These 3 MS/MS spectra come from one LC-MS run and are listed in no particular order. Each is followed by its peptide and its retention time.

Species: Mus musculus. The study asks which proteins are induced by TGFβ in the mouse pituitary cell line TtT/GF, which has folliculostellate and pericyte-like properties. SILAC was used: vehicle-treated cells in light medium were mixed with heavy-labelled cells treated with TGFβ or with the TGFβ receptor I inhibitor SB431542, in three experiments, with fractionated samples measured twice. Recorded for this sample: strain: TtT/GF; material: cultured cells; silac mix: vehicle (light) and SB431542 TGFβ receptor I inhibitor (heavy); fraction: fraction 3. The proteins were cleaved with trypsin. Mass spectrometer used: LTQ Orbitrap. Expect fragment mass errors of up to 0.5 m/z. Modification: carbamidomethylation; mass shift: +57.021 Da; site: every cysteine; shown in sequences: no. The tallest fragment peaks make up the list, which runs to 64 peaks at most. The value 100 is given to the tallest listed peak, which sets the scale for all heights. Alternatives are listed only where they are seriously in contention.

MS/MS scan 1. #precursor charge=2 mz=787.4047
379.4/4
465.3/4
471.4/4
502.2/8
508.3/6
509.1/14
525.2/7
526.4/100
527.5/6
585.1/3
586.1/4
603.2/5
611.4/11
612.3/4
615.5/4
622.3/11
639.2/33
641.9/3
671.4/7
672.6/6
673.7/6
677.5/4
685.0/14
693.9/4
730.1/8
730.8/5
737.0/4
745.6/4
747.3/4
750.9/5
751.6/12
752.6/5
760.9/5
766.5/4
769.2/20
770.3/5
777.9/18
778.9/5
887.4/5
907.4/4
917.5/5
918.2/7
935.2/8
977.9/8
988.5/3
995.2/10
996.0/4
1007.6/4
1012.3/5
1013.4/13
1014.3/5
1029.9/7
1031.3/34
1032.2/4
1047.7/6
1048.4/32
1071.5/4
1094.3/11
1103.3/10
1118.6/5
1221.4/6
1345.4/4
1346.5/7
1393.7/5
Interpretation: NLNEDTTFLPFTR(+6.02)
Estimated confidence: 0.99
Assigned peaks:
509.1 y4-NH3
526.4 y4
527.5 y4+i
586.1 b5
622.3 y5-NH3
639.2 y5
673.7 y11²⁺
769.2 y6-NH3
887.4 y7
918.2 b8-NH3
935.2 b8
988.5 y8
1031.3 b9-NH3
1032.2 b9-NH3+i
1048.4 b9
1103.3 y9
1346.5 y11
1393.7 b12
RT: 76.5 min

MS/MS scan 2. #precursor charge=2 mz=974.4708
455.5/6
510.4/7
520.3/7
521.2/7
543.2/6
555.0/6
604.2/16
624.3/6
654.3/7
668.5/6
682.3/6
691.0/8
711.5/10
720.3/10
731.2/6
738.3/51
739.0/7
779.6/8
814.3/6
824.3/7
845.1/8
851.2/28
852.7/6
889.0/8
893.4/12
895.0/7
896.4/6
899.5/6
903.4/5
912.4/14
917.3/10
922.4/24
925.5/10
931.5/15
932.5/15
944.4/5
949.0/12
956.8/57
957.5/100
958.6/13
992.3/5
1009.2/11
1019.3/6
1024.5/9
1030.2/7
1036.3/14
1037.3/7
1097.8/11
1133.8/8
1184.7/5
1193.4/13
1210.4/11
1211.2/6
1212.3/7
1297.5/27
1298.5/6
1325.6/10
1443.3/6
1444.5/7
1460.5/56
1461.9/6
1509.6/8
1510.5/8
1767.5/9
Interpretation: MQEVYNFNAINNSEIR(+6.02)
Estimated confidence: 0.99
Assigned peaks:
624.3 y5
720.3 y6-H2O
738.3 y6
845.1 y14²⁺
851.2 y7
912.4 b7
922.4 y8
1009.2 b8-NH3
1019.3 y9-NH3
1036.3 y9
1037.3 y9+i
1193.4 b10-NH3
1210.4 b10
1297.5 y11
1298.5 y11+i
1460.5 y12
1767.5 b15
RT: 66.9 min

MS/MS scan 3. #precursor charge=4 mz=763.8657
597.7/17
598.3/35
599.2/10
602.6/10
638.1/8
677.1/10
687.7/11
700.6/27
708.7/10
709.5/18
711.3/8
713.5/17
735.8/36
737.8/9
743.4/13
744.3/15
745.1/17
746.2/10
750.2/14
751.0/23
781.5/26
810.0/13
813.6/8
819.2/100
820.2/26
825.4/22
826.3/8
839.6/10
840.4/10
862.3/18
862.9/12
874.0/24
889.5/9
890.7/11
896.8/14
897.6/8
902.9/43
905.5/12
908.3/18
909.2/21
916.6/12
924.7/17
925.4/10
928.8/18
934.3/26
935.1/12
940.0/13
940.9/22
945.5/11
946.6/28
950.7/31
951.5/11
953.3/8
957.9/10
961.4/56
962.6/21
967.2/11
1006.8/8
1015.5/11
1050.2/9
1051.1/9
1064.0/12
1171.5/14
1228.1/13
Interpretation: TNISDEESEQATEMLVHNAQNLMQSVK(+6.02)
Estimated confidence: 0.99
Assigned peaks:
598.3 y5
599.2 y5+i
711.3 y6
810.0 y14²⁺
825.4 y7
826.3 y7+i
889.5 b16²⁺
953.3 y8
957.9 b17²⁺
1171.5 b21²⁺
1228.1 b22²⁺
RT: 113.4 min